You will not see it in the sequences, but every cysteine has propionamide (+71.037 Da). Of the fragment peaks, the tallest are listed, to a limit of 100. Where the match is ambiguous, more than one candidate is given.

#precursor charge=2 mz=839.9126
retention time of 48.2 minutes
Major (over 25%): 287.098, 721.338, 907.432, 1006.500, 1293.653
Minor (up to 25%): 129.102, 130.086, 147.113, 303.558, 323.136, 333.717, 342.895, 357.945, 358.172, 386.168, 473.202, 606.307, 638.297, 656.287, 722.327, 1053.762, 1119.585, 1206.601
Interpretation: GDNVSSLVSVDSGSEVK 0.99
Modified residues: none
Precursor mass error: +2.9 ppm
Bond coverage: 9 of 16
Protein match: Hydroxylysine kinase (HYKK, A5PJU6)
Location: 106-122
Precursor neutral mass: 1677.811 Da
Order taken from the database: G1-N3, S9-V10, S12-V16
Ion assignments:
- 147.113: y(1)
- 606.307: y(6)
- 721.338: y(7)
- 907.432: y(9)
- 1006.500: y(10)
- 1119.585: y(11)
- 1206.601: y(12)
- 1293.653: y(13)
- 287.098: b(3)
- 386.168: b(4)
- 473.202: b(5)
- 129.102: y(1)-H2O
- 130.086: y(1)-NH3
- 656.287: b(7)-NH3
- 358.172: a(4)

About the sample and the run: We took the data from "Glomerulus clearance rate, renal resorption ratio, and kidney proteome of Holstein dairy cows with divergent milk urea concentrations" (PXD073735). The sample analysed here came from Bos taurus. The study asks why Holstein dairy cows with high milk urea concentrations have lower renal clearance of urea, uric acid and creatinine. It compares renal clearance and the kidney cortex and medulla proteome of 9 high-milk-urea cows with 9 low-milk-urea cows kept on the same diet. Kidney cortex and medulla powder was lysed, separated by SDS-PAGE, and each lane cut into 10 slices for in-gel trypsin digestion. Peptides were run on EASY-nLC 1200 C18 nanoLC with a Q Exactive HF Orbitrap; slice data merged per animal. Digestion enzyme: trypsin. Spectra were acquired on Q Exactive HF.